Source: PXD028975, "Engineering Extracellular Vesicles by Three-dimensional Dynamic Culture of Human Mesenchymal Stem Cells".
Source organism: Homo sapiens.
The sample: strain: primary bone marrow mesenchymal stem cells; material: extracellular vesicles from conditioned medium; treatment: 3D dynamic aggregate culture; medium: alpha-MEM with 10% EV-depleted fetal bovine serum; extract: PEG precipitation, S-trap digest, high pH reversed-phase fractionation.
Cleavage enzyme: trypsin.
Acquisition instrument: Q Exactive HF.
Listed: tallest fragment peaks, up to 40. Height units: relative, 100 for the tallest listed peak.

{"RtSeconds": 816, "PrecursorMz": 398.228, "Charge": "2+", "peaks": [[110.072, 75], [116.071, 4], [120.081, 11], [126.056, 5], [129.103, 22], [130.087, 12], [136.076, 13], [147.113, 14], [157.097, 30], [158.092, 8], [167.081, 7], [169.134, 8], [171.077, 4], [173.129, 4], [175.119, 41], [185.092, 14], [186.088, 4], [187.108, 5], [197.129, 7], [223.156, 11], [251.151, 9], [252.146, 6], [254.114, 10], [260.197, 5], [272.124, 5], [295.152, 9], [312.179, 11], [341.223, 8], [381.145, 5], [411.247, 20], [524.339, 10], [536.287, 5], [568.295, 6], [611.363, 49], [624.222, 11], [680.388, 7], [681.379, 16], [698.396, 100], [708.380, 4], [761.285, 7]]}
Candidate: PSSIVHR
Match probability: 99%
PTMs: none; Molecular formula: C34H58N12O10; Calculated mass: 794.4399 Da; Intensity explained: 64%; Taxon: Homo sapiens; Measured neutral mass: 794.441 Da; Peptide ends: one end was not made by the enzyme
What each peak is:
m/z 110.072: imm(H)
m/z 157.097: a2
m/z 158.092: y1-NH3
m/z 167.081: b2-H2O
m/z 175.119: y1
m/z 185.092: b2
m/z 254.114: b3-H2O
m/z 272.124: b3
m/z 295.152: y2-NH3
m/z 312.179: y2
m/z 411.247: y3
m/z 611.363: y5
m/z 680.388: y6-H2O
m/z 698.396: y6